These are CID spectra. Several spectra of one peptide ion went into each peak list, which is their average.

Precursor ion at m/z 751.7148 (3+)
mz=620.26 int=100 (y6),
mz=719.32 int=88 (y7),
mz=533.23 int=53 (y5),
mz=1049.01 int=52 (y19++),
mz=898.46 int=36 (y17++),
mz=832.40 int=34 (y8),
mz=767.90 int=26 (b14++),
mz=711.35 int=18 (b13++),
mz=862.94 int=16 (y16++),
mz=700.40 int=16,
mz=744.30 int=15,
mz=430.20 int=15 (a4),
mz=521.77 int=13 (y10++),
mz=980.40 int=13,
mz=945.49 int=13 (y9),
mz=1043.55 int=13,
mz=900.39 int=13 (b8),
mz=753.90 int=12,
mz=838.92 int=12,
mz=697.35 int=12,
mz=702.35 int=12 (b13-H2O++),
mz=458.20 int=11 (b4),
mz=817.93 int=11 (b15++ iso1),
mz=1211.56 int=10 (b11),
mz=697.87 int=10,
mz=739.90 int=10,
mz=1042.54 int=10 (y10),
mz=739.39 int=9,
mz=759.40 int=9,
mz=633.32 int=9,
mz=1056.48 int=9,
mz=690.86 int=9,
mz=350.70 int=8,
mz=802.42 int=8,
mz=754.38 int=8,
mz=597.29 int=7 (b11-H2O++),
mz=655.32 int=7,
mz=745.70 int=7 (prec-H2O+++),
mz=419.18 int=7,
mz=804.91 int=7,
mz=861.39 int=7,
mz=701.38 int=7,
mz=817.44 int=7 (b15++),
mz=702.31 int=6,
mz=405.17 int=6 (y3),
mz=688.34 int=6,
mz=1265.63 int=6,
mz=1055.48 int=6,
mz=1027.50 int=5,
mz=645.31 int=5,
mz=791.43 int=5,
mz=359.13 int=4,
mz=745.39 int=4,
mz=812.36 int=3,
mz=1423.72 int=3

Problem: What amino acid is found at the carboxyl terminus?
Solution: R (arginine).

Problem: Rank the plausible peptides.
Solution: GVN[Deamidated]WASFHPTLPLIVSGADDR (0.99)

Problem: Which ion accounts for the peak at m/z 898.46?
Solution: m/z 898.46 is y17++: the last 17 residues (ASFHPTLPLIVSGADDR), charge 2+.

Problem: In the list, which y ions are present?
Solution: y3, y5, y6, y7, y8, y9, y10, y16, y17 and y19.

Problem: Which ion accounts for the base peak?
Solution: The identity of the m/z 620.26 peak is y6: the last 6 residues (SGADDR), charge 1+.